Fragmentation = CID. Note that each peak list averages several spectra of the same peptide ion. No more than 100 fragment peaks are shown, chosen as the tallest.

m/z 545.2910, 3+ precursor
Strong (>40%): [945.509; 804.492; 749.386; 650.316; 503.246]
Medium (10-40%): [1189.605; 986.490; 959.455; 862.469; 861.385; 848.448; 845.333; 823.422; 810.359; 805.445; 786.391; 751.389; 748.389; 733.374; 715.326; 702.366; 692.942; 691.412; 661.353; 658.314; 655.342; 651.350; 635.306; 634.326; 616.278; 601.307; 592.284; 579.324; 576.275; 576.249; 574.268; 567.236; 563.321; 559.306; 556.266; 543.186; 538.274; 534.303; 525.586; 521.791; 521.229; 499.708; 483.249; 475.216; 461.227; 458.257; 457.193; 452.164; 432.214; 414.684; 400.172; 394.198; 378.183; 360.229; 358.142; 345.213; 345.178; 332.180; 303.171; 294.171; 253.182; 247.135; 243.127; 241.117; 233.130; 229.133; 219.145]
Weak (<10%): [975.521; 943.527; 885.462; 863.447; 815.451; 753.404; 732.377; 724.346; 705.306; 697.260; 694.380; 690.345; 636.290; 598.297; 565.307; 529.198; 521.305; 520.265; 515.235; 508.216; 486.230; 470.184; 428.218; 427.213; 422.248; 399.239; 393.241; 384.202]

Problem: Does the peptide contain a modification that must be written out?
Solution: No reportable modification.

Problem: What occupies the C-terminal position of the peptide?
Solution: R = arginine.

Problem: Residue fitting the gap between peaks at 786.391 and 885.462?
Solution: Peak-to-peak difference 99.071; matches valine (V), residue mass 99.068.

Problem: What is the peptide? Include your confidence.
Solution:
- TIETFPPVVFAGEAR (prob. 0.99)

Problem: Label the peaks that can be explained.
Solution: y4 at 432.214, y5 at 503.246, y6 at 650.316, y7 at 749.386, y8 at 848.448, y9 at 945.509, y10^2 at 521.791, y11 at 1189.605, b5 at 592.284, b7 at 786.391, b8 at 885.462, y2-NH3 at 229.133, y5-NH3 at 486.230, y5-H2O^2 at 243.127, y7-NH3 at 732.377, b4-H2O at 427.213, b5-H2O at 574.268, int. PPV at 294.171, int. PPVV at 393.241, int. ETFP at 475.216

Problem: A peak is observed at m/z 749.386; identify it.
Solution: The identity of the m/z 749.386 peak is y7: the last 7 residues (VFAGEAR), charge 1+.

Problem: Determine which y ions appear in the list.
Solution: y4, y5, y6, y7, y8, y9, y10 and y11.

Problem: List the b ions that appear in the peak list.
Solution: b5, b7 and b8.